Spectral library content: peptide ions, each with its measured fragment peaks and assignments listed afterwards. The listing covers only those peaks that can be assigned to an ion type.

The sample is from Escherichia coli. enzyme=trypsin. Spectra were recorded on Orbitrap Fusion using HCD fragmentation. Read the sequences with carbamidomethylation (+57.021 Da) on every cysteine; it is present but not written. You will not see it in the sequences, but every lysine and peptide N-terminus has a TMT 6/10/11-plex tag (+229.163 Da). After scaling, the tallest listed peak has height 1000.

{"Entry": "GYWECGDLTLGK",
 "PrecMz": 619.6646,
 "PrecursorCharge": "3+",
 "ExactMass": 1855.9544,
 "mzs": [376.282,433.303,546.387,636.340,765.383,1097.462],
 "intensities": [432,1000,478,291,747,909],
 "label": ["y1","y2","y3","b3","b4","b7"]}
ID confidence: 99%